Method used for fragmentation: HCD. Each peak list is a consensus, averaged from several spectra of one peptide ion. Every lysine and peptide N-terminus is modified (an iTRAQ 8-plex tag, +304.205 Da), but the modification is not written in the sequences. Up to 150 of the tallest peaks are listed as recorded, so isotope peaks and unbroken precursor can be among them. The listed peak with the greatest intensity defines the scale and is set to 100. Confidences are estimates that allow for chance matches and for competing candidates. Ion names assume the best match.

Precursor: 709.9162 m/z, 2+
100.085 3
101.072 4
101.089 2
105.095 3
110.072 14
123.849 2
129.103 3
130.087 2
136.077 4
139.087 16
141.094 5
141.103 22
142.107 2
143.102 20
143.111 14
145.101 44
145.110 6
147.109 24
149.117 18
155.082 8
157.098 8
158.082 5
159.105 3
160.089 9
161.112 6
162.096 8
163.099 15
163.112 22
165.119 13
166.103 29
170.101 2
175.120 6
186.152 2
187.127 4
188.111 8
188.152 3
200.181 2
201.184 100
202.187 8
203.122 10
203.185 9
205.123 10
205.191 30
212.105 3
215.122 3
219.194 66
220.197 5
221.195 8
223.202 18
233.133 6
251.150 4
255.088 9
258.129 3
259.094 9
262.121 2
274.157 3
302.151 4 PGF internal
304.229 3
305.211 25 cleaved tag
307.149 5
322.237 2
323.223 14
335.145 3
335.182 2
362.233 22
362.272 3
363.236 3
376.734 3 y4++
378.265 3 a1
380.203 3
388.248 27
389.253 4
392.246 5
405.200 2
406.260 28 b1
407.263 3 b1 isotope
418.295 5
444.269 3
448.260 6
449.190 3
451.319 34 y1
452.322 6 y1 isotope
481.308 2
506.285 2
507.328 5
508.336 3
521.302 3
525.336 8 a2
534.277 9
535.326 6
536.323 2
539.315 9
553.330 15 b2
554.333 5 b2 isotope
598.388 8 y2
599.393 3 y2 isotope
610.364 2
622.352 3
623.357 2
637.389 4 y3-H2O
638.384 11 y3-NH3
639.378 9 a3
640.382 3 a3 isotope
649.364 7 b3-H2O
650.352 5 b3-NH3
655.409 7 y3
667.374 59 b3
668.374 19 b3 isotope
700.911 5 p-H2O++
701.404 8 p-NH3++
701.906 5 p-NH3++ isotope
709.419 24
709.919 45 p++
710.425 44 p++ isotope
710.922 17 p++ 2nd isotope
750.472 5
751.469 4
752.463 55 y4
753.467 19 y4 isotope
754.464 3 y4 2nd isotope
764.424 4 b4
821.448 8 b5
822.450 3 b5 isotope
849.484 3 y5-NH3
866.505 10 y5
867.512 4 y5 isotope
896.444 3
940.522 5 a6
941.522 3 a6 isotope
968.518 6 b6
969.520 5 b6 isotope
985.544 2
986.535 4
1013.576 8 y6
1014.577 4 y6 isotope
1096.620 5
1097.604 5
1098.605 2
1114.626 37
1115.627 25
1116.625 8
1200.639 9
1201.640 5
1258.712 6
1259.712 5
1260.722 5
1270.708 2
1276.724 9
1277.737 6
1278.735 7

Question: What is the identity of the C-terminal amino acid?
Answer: Lysine (K).

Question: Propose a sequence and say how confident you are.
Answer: TFNPGFK
Confidence in the match: confident

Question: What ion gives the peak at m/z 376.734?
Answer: At m/z 376.734 the ion is y4++, which denotes the last 4 residues (PGFK), charge 2+.

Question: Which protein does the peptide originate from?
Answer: 2-hydroxy-3-oxopropionate reductase (glxR, P77161), residues 225 to 231.